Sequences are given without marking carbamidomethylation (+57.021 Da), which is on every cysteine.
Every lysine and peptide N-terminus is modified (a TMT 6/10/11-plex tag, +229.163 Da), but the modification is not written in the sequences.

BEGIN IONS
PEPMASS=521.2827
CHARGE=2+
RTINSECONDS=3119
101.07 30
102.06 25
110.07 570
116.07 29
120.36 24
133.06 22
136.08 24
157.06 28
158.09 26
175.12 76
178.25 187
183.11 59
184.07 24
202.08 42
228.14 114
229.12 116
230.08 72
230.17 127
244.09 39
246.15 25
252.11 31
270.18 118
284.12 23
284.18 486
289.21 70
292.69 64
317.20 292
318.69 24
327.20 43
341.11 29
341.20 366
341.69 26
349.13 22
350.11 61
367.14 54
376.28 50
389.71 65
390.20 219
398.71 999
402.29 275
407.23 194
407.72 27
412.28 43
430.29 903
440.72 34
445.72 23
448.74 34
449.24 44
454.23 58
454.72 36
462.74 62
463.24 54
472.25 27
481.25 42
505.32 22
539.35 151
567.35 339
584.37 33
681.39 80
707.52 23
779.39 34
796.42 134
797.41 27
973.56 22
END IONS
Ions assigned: 398.71 [b5^2], 430.29 [b2], 110.07 [imm(H)], 341.20 [b4^2], 567.35 [b3], 317.20 [b1], 402.29 [a2], 390.20 [b5-NH3^2], 539.35 [a3], 796.42 [b5], 230.17 [whole tag], 229.12 [y2-NH3], 228.14 [y2-H2O], 681.39 [b4], 230.08 [ND internal], 289.21 [a1], 389.71 [b5-H2O^2], 462.74 [b6^2], 454.23 [b6-NH3^2], 367.14 [HND internal], 412.28 [b2-H2O], 202.08 [ND-CO internal], 244.09 [DQ internal], 779.39 [b5-NH3], 252.11 [HN internal], 101.07 [imm(Q)], 246.15 [y2]
Leading candidate: SLHNDQV
Match confidence: highly likely
Modifications: only the fixed ones; Chemical formula: C41[13C]4H73N12[15N]O15; Error: +5.3 ppm; Share of listed intensity explained: 72%; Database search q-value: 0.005; Protein match: Antitoxin (Dhaf_3875, B8FSA3); Taxon: Desulfitobacterium hafniense; Observed mass: 1040.551 Da; Stretches of unproven order: none

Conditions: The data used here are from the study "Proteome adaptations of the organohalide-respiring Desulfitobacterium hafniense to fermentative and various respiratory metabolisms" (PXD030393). The sample is from Desulfitobacterium hafniense DCB-2. Digestion was done with trypsin. The measurements used Orbitrap Fusion Lumos as the mass spectrometer and HCD for fragmentation.